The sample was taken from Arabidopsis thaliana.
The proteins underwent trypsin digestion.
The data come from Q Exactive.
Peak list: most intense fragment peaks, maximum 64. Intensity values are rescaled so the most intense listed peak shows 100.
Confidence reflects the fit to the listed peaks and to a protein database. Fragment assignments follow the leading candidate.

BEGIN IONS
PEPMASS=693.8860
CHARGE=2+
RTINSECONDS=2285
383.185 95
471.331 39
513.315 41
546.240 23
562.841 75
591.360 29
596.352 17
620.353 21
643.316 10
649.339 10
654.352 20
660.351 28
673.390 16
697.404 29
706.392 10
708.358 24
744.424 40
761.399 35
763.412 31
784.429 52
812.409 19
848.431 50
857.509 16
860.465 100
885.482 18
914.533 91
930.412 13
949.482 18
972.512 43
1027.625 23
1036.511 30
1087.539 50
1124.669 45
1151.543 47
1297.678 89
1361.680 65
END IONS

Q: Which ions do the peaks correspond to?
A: y4 471.331, y6 673.390, y7 744.424, y8 857.509, y9 914.533, y10 1027.625, y11 1124.669, y11(2+) 562.841, y12(2+) 620.353

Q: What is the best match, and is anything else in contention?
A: FDPLGLASDPVKK
Match probability: 0.99